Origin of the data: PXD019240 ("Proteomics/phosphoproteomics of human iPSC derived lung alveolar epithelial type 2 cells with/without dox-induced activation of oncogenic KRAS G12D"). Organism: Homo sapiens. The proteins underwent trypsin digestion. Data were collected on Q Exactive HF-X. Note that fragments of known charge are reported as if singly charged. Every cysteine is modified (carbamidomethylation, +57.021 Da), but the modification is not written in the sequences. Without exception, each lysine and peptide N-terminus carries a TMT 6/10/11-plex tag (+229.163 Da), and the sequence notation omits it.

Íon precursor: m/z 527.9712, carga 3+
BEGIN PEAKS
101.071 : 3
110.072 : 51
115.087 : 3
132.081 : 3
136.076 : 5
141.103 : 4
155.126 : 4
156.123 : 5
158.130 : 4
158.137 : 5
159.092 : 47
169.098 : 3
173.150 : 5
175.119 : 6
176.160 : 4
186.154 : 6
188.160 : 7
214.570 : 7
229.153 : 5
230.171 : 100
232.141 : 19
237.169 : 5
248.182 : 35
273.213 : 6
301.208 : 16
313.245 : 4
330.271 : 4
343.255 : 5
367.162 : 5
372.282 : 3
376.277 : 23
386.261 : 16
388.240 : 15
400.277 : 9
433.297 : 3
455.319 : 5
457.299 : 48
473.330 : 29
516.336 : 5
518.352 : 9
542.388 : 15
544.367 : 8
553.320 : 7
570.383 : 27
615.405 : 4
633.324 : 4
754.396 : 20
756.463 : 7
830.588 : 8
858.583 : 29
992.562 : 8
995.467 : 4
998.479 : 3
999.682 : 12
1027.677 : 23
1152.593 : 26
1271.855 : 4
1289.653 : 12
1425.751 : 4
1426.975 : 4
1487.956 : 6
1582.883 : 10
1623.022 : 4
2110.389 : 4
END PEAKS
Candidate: ASPPGDLQNPK
Certainty: high, 99%
Other possibilities: none in contention
Formula: C64[13C]8H118N16[15N]2O21
Calculated mass: 1580.8928 Da
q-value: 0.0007
Source protein: DNA fragmentation factor subunit alpha (DFFA, O00273)
Taxon: Homo sapiens
Precursor neutral mass: 1580.892 Da
Order taken from the database: P3-D6, L7-N9
Ions assigned:
- 101.071: immonium Q
- 230.171: cleaved tag
- 237.169: y2^2
- 273.213: a1
- 301.208: b1
- 367.162: internal PPGD
- 376.277: y1
- 388.240: b2
- 455.319: y2-H2O
- 457.299: a3
- 473.330: y2
- 754.396: b6